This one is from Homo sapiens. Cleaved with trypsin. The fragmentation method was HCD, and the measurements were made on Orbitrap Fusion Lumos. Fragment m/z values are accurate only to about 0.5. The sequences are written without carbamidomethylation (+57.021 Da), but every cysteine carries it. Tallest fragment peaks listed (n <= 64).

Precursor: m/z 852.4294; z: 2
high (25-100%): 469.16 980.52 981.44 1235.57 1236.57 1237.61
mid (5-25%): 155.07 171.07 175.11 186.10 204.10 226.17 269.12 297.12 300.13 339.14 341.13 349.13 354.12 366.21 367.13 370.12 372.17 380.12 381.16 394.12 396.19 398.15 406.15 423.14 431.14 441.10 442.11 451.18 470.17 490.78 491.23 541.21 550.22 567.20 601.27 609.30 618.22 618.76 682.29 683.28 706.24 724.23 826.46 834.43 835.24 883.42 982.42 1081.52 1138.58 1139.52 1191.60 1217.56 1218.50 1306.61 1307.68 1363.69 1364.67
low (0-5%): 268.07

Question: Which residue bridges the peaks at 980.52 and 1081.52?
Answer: The observed gap, 101.00, agrees with the residue mass of threonine (T), 101.05.

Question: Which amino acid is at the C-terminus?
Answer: Arginine (R)

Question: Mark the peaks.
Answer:
- 175.11: y1
- 431.14: y4
- 601.27: y6
- 826.46: y8
- 883.42: y9
- 980.52: y10
- 491.23: y10^2
- 1081.52: y11
- 541.21: y11^2
- 1138.58: y12
- 1235.57: y13
- 618.22: y13^2
- 1306.61: y14
- 1363.69: y15
- 682.29: y15^2
- 341.13: b4
- 398.15: b5
- 469.16: b6
- 724.23: b9
- 1217.56: y13-H2O
- 155.07: b2-H2O
- 380.12: b5-H2O
- 451.18: b6-H2O
- 706.24: b9-H2O
- 370.12: a5
- 441.10: a6
- 470.17: b6 M+1
- 981.44: y10 M+1
- 1236.57: y13 M+1
- 1307.68: y14 M+1
- 1364.67: y15 M+1

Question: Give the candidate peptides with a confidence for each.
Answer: DGPAGAPGTPGPQGIAGQR, 99%